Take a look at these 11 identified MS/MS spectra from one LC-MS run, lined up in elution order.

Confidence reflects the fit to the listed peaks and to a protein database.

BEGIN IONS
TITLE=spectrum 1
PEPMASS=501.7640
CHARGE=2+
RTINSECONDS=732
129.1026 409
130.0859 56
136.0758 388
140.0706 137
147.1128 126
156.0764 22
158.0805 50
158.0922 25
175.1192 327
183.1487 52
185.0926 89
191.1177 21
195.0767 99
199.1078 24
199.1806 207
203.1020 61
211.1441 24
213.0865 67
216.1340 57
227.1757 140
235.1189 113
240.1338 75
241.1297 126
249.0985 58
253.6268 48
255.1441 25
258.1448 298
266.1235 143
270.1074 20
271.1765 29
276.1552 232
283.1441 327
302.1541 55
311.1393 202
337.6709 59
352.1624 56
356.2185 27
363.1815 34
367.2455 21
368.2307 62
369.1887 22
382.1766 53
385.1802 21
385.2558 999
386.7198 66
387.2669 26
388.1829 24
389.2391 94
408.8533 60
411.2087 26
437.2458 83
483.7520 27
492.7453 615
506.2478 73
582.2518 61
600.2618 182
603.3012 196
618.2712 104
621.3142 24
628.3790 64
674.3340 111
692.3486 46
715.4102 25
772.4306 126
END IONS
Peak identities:
175.12: y1
385.26: y3
628.38: y5
715.41: y6
772.43: y7
386.72: y7^2+
437.25: y8^2+
618.27: b6
158.09: y1-17
271.18: y2-17
367.25: y3-18
368.23: y3-17
213.09: b2-18
270.11: b3-18
600.26: b6-18
203.10: a2
388.18: int GSKD
Call: ETGSKDPLR (99%)
Mass error: -0.7 ppm
Matched intensity: 30%
Protein: Calcium-binding protein A (cbpA, P42529)
Residues the ladder does not order: K5-D6, P7-L8

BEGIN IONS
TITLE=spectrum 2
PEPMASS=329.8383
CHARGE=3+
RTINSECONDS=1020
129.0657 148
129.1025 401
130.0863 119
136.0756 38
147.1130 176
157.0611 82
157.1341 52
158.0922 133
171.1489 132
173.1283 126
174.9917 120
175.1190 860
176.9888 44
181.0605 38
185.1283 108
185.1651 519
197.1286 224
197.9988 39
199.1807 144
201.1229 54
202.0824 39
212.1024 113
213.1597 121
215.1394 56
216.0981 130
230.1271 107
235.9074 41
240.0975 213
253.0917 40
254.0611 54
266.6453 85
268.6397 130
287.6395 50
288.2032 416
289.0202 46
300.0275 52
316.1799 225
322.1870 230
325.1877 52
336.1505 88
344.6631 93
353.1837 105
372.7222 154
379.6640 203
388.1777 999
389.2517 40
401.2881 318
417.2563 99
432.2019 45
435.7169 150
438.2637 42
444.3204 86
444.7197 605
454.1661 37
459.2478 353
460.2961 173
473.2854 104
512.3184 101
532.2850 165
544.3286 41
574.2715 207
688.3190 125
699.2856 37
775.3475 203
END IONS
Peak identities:
175.12: y1
322.19: y2
459.25: y3
230.13: y3^2+
574.27: y4
287.64: y4^2+
688.32: y5
344.66: y5^2+
775.35: y6
388.18: y6^2+
444.72: y7^2+
213.16: b2
158.09: y1-17
336.15: y5-17^2+
379.66: y6-17^2+
435.72: y7-18^2+
185.17: a2
173.13: int LS-28
201.12: int LS
202.08: int SN
253.09: int DH
454.17: int SNDH
Call: VLSNDHFR (99%)
Mass error: -0.3 ppm
Matched intensity: 52%
Protein: Large ribosomal subunit protein eL13 (rpl13, Q54E20)
Residues the ladder does not order: none

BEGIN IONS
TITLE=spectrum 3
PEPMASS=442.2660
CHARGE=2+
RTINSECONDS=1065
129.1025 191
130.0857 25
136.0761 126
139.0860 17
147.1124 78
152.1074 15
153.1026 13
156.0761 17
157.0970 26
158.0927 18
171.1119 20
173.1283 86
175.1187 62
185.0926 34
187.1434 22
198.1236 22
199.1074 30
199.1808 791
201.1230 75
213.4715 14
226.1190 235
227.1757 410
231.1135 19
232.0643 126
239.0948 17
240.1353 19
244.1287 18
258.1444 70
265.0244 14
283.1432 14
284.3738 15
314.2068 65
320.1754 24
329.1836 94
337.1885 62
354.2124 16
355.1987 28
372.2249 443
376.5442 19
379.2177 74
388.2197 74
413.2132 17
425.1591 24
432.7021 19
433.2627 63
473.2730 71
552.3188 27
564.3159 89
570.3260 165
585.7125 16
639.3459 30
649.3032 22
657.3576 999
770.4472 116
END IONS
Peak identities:
147.11: y1
372.22: y3
473.27: y4
570.33: y5
657.36: y6
329.18: y6^2+
770.45: y7
227.18: b2
314.21: b3
129.10: y1-18
130.09: y1-17
258.14: y2-17
354.21: y3-18
355.20: y3-17
552.32: y5-18
639.35: y6-18
320.18: y6-18^2+
199.18: a2
433.26: precursor-18^2+
157.10: int SP-28
171.11: int PT-28
173.13: int IS-28
185.09: int SP
198.12: int PQ-28
199.11: int PT
201.12: int IS
226.12: int PQ
Call: IISPTPQK (99%)
Mass error: -0.0 ppm
Matched intensity: 82%
Protein: FHA domain-containing protein (DDB_G0280119, Q54VV1)
Residues the ladder does not order: P6-Q7

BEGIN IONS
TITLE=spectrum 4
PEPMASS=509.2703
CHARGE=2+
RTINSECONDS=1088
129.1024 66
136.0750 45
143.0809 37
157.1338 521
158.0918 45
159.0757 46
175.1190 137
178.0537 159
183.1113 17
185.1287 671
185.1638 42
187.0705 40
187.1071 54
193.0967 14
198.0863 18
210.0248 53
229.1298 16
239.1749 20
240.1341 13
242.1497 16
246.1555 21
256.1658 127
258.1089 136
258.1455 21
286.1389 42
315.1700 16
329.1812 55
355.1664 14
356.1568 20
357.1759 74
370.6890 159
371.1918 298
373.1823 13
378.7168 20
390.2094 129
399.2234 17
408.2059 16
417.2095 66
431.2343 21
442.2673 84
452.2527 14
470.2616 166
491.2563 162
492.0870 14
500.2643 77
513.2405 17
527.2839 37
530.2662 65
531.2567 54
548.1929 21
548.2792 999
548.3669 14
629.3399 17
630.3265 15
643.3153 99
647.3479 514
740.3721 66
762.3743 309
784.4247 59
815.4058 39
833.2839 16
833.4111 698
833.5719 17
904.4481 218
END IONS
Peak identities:
175.12: y1
246.16: y2
390.21: y4
491.26: y5
548.28: y6
647.35: y7
762.37: y8
833.41: y9
417.21: y9^2+
904.45: y10
185.13: b2
256.17: b3
371.19: b4
470.26: b5
527.28: b6
158.09: y1-17
229.13: y2-17
373.18: y4-17
530.27: y6-18
531.26: y6-17
629.34: y7-18
630.33: y7-17
315.17: y7-18^2+
815.41: y9-18
408.21: y9-18^2+
452.25: b5-18
157.13: a2
442.27: a5
500.26: precursor-18^2+
143.08: int AA
159.08: int GT
187.07: int AD
240.13: int VGT-18
258.11: int AAD
258.15: int VGT
286.14: int ADV
357.18: int AADV
Call: LAADVGTGSAR (99%)
Mass error: +1.0 ppm
Matched intensity: 84%
Protein: Mitochondrial substrate carrier family protein ancA (ancA, O97470)
Residues the ladder does not order: G8-S9

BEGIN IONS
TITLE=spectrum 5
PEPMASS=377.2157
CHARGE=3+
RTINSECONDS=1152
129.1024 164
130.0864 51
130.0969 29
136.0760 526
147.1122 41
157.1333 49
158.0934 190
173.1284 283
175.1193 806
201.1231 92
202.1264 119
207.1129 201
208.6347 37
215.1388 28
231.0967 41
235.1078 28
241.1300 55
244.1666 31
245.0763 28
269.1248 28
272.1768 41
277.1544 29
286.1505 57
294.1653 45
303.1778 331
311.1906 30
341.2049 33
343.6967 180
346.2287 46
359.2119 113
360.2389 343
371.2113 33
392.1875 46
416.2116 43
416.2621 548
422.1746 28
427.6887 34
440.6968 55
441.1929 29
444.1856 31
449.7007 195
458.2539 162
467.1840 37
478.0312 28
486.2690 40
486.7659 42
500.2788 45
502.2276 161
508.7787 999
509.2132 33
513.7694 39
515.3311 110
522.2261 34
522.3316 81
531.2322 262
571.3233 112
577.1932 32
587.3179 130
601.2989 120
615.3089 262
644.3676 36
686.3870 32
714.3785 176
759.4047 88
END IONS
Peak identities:
175.12: y1
303.18: y2
416.26: y3
208.63: y3^2+
515.33: y4
644.37: y5
759.40: y6
458.25: y7^2+
508.78: y8^2+
215.14: b2
486.27: b4
615.31: b5
714.38: b6
158.09: y1-17
286.15: y2-17
587.32: a5
686.39: a6
371.21: precursor-18^3+
245.08: int DE
502.23: int TRDE
Call: ITRDEVLQR (99%)
Mass error: +0.1 ppm
Matched intensity: 52%
Protein: Calcium-binding protein 2 (cbp2, P54653)
Residues the ladder does not order: none

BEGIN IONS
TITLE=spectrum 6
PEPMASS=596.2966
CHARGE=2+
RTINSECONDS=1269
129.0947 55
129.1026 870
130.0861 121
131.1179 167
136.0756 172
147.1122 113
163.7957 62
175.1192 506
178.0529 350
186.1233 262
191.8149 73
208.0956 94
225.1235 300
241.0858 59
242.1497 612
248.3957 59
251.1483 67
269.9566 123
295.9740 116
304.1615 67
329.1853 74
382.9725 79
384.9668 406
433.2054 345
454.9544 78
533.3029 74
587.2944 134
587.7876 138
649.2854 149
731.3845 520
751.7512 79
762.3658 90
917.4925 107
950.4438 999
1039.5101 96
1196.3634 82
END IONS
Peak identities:
175.12: y1
304.16: y2
433.21: y3
649.29: y5
762.37: y6
950.44: y8
242.15: b2
329.19: b3
225.12: b2-17
587.29: precursor-18^2+
587.79: precursor-17^2+
Call: LQSTLTDEER (99%)
Mass error: +0.6 ppm
Matched intensity: 44%
Protein: Protein STIP1 homolog (sti1, Q54DA8)
Residues the ladder does not order: L1-Q2, T6-D7

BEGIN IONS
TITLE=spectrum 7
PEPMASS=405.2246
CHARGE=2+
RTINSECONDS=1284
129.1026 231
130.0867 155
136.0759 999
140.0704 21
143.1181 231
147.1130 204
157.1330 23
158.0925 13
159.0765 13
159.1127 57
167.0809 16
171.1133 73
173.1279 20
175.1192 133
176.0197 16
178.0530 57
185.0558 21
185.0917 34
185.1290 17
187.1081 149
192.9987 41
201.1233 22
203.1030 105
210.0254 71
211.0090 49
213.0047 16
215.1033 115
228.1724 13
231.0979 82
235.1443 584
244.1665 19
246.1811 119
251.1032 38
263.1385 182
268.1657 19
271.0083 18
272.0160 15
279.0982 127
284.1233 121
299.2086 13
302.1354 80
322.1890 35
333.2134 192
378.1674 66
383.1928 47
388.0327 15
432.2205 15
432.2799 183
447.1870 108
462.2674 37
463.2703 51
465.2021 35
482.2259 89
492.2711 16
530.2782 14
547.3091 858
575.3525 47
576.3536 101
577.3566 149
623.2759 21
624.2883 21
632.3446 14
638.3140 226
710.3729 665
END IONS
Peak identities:
147.11: y1
246.18: y2
333.21: y3
432.28: y4
547.31: y5
710.37: y6
263.14: b2
378.17: b3
129.10: y1-18
130.09: y1-17
228.17: y2-18
530.28: y5-17
235.14: a2
159.11: int VS-28
187.11: int VS
215.10: int DV
251.10: int YD-28
279.10: int YD
284.12: int DVS-18
302.14: int DVS
465.20: int YDVS
136.08: immonium Y
Call: VYDVSVK (99%)
Mass error: +1.9 ppm
Matched intensity: 71%
Protein: NAD-dependent epimerase/dehydratase family protein (DDB_G0276473, Q86HU8)
Residues the ladder does not order: none

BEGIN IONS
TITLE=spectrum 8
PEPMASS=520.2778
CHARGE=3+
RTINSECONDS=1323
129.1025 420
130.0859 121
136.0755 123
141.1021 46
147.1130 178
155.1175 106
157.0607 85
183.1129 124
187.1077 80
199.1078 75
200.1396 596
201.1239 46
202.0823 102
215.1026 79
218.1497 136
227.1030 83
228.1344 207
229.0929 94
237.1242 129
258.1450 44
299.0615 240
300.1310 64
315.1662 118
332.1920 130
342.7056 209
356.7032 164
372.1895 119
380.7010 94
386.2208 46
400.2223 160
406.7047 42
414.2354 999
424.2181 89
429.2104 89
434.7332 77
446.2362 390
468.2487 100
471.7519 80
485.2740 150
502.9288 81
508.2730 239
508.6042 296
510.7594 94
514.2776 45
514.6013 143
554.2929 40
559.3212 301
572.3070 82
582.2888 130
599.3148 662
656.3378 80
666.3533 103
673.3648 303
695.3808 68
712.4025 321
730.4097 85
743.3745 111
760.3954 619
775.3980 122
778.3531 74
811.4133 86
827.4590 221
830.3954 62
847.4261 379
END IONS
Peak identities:
147.11: y1
218.15: y2
332.19: y3
446.24: y4
559.32: y5
673.36: y6
760.40: y7
380.70: y7^2+
847.43: y8
424.22: y8^2+
666.35: y12^2+
228.13: b2
485.27: b4
599.31: b5
712.40: b6
356.70: b6^2+
400.22: b7^2+
129.10: y1-18
130.09: y1-17
201.12: y2-17
315.17: y3-17
429.21: y4-17
656.34: y6-17
743.37: y7-17
372.19: y7-17^2+
830.40: y8-17
471.75: y9-18^2+
468.25: b4-17
582.29: b5-17
434.73: b8-18^2+
200.14: a2
514.28: precursor-18^3+
514.60: precursor-17^3+
202.08: int SN
229.09: int NN
258.15: int KE
300.13: int NNA
Call: NIKENISSNLNNAK (99%)
Mass error: +0.3 ppm
Matched intensity: 64%
Protein: Uncharacterized protein (DDB_G0289693, Q54H57)
Residues the ladder does not order: N1-I2, K3-E4

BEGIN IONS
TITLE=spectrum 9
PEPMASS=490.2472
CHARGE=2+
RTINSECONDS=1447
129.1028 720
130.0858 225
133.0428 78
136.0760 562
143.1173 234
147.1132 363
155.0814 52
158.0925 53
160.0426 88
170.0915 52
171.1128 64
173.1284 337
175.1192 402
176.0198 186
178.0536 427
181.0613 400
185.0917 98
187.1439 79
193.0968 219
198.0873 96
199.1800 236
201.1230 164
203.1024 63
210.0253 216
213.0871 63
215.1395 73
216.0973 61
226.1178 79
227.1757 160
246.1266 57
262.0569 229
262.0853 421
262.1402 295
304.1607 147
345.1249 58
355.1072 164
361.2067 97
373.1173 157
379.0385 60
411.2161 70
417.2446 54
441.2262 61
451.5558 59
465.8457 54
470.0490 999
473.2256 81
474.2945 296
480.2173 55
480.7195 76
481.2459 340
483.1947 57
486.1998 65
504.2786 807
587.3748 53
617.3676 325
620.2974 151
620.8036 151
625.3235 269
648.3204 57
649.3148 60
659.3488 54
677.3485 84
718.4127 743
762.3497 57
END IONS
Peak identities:
175.12: y1
304.16: y2
417.24: y3
504.28: y4
617.37: y5
718.41: y6
262.09: b2
158.09: y1-17
198.09: b2-64
345.12: b3-18
481.25: precursor-18^2+
Call: NM[+15.9949]TISIER (99%)
Mass error: -0.6 ppm
Matched intensity: 27%
Protein: Nuclear pore complex protein nup54 (nup54, Q55BX5)
Residues the ladder does not order: N1-M2

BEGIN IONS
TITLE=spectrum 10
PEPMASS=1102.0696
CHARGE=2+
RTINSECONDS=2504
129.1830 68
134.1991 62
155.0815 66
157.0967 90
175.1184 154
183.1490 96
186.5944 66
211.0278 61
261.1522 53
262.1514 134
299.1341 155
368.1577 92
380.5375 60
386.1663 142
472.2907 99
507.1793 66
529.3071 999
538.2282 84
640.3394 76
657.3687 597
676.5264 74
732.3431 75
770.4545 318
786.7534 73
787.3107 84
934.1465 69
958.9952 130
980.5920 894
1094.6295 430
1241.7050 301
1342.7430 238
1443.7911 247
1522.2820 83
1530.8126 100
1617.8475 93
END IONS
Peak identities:
175.12: y1
262.15: y2
472.29: y4
529.31: y5
657.37: y6
770.45: y7
980.59: y9
1094.63: y10
1241.71: y11
1342.74: y12
1443.79: y13
1530.81: y14
1617.85: y15
640.34: y6-17
155.08: int GP
299.13: int PSN
386.17: int SPSN
Call: LSSPSNSSTTFNPLLQGPISR (99%)
Mass error: -1.5 ppm
Matched intensity: 78%
Protein: Uncharacterized protein (DDB_G0279039, Q54XC9)
Residues the ladder does not order: L1-N6, P13-L14, P18-I19

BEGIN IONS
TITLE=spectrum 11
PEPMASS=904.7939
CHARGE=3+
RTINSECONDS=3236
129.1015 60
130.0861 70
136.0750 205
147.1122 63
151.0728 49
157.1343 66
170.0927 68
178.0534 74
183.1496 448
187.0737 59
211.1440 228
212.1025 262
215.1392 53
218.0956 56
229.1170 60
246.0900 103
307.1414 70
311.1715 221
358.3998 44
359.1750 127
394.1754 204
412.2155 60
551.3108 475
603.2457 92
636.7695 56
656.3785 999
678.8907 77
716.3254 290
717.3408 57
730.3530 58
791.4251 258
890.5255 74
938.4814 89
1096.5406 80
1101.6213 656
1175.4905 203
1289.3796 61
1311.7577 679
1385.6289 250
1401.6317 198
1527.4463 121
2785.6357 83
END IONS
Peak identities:
147.11: y1
890.53: y8
1101.62: y10
551.31: y10^2+
1311.76: y12
656.38: y12^2+
246.09: b2
359.18: b3
603.25: b5
716.33: b6
1401.63: b13
129.10: y1-18
130.09: y1-17
218.10: a2
183.15: int PI-28
211.14: int PI
212.10: int PN
215.14: int TI
229.12: int DI
311.17: int PNV
Call: NMIEDIGESDSPIPLPNVTSTILEK (90%)
Mass error: +0.9 ppm
Matched intensity: 69%
Protein: SCF ubiquitin ligase complex protein SKP1a (fpaA, P52285)
Residues the ladder does not order: N1-M2, E4-D5, G7-I13, P14-L15, P16-N17, V18-E24

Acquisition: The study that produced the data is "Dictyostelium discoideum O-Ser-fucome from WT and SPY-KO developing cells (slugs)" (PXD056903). This sample is of Dictyostelium discoideum origin. O-fucosylated proteins of Dictyostelium discoideum slugs were captured by immunoprecipitation with anti-O-Ser-fucose antibodies. Wild-type AX3 was compared with a spy knockout lacking the O-fucosyltransferase, using three biological replicates with three technical replicates each. Anti-FOS antibody bead immunoprecipitation from CHAPS lysate, elution with methylfucoside in urea, reduction, alkylation, LysC/trypsin digestion, C18 cleanup; nanoLC 75 min gradient, Q Exactive Plus, stepped HCD, top 20. Conditions of this sample: strain: AX3; genotype: wild type; treatment: immunoprecipitation with anti-O-Ser-fucose antibody; extract: anti-FOS immunoprecipitate. Protease: trypsin. Which instrument and fragmentation? Q Exactive Plus and HCD.